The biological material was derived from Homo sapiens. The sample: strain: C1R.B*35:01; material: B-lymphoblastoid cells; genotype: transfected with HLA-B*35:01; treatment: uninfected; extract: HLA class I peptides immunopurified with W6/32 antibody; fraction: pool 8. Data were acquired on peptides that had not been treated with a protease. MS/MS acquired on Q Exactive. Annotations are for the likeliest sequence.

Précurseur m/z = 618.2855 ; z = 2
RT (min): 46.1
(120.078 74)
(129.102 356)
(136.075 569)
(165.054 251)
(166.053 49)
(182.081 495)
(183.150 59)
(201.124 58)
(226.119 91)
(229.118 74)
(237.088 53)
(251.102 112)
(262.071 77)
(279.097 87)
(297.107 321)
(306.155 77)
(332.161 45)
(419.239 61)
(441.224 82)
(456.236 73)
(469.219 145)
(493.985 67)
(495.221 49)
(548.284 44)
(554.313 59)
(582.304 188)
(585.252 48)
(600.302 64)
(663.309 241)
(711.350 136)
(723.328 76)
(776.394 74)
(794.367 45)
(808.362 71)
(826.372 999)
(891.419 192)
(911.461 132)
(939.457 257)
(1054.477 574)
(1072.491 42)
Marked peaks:
  182.08 y_1 +Y
  297.11 y_2 +D
  1072.49 y_9
  332.16 b_3 +YPA
  469.22 b_4 +H
  582.30 b_5 +I
  711.35 b_6 +E
  826.37 b_7 +D
  939.46 b_8 +I
  1054.48 b_9 +D
  279.10 y_2-H2O
  808.36 b_7-H2O
  441.22 a_4
  911.46 a_8
  201.12 int(DI-CO)
  229.12 int(DI)
  306.16 int(PAH)
  419.24 int(PAHI)
  495.22 int(HIED)
  548.28 int(PAHIE)
  663.31 int(PAHIED)
  136.08 immonium Y
Candidates:
- YPAHIEDIDY (secure)
Modified residues: none | Chemical formula: C57H78N12O19 | Precursor error: +4.7 ppm | Bond coverage: 8 of 9 | Protein match: PHD finger protein 20 (PHF20, Q9BVI0) | Protein's organism: Homo sapiens